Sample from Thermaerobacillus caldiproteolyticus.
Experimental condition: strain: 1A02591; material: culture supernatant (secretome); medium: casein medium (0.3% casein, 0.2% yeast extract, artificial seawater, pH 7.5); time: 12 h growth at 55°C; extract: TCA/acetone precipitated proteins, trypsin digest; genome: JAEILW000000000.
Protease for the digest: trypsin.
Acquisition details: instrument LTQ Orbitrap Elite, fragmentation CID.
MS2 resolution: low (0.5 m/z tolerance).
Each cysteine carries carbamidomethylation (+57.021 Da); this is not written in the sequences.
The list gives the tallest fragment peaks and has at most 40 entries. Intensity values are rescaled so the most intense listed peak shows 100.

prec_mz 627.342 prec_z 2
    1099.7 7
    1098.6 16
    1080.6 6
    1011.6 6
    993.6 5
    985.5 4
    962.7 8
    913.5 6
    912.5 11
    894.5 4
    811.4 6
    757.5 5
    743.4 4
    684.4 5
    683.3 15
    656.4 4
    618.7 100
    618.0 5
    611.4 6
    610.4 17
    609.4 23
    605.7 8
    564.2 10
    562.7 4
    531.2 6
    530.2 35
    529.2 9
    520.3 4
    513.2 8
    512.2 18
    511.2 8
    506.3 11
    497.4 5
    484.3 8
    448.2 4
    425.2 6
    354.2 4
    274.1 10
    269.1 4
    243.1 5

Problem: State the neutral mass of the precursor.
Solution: The value is 1252.669 Da, the product of (m/z − 1.00728) and 2.

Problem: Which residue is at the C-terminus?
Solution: Histidine, written H.

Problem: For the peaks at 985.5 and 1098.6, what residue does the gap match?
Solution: A difference of 113.1 is observed; it matches leucine or isoleucine (L/I), residue mass 113.1.

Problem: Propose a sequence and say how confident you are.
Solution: EIVTKGDEILH 99%

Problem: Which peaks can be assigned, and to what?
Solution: 243.1 -> b2, 269.1 -> y2, 425.2 -> b4-H2O, 484.3 -> b9-H2O^2+, 506.3 -> y9^2+, 511.2 -> y4, 618.7 -> p-H2O^2+, 683.3 -> y6, 684.4 -> y6 M+1, 743.4 -> b7, 811.4 -> y7, 894.5 -> y8-H2O, 912.5 -> y8, 913.5 -> y8 M+1, 985.5 -> b9, 993.6 -> y9-H2O, 1011.6 -> y9, 1080.6 -> b10-H2O, 1098.6 -> b10, 1099.7 -> b10 M+1

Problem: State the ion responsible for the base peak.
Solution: m/z 618.7, ion p-H2O^2+, the whole peptide after loss of water.

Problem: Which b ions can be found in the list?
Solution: b2, b7, b9 and b10.